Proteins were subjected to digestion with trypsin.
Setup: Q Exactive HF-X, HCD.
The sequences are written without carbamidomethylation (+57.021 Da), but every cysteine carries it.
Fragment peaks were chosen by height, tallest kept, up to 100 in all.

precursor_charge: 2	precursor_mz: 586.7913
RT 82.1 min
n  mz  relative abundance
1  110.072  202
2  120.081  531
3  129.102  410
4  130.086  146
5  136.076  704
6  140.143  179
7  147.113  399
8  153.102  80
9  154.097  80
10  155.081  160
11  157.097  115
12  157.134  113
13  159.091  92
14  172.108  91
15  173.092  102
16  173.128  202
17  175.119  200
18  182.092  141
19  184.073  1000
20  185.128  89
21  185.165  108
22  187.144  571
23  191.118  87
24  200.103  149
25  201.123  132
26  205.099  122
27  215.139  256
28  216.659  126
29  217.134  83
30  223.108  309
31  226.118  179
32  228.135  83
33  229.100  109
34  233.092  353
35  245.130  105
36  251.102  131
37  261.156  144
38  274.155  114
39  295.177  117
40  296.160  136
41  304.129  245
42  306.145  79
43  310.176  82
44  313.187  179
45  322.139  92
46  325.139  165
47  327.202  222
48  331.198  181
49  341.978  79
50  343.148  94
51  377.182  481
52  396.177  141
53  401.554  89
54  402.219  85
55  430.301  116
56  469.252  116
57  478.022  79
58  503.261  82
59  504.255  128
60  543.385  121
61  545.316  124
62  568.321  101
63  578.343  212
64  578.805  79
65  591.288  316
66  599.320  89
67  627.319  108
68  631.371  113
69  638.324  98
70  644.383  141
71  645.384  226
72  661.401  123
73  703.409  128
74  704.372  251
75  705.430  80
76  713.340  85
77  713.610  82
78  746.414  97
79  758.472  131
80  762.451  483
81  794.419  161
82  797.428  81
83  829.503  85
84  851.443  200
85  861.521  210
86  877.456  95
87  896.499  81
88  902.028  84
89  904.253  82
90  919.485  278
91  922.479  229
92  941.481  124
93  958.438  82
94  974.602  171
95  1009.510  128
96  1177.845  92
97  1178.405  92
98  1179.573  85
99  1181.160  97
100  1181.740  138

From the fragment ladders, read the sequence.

The precursor appears at m/z 586.7913 with charge 2+; its neutral mass is 1171.568 Da.

Reading the y ions from the C-terminus, with water plus a proton (19.018) as the start:
y1 147.113: +128.095 = K
y ion 261.156: +114.043 = maybe N, or G + G
y ion 504.255: +243.099 = a gap that fits D + Q, or E + N, or G + W (order open)
y ion 591.288: +87.033 = S
y ion 704.372: +113.084 = L/I
y ion 851.443: +147.071 = F
y ion 922.479: +71.036 = A
y ion 1009.510: +87.031 = S
From the last y ion up to MH+: 163.07 = Y

Series: b; read from: N-terminus; start: a proton (1.007):
b2 251.102: +250.095 = a gap that fits S + Y (order open)
b3 322.139: +71.037 = A

From these steps alone: YSAFLS[243.099 Da][114.043 Da]K. Any L could be I.

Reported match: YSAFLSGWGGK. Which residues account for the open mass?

243.099 = GW (calculated 243.101)
114.043 = GG (calculated 114.043)
Peptide mass: 1171.566 Da (calculated).

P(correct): 0.99
Labelled peaks: y1 147.11, y3 261.16, y5 504.26, y6 591.29, y7 704.37, y8 851.44, y9 922.48, y10 1009.51, b2 251.10, b3 322.14, y1-H2O 129.10, y1-NH3 130.09, b2-H2O 233.09, b3-H2O 304.13, a2 223.11, internal SAF 306.15, Imm-F 120.08, Imm-Y 136.08, Imm-W 159.09
Likely also present: QALVGFAQVIK, 2+, precursor 587.35. Ions: b2 200.10, b3 313.19, y6 705.43, y7 762.45, y8 861.52, y9 974.60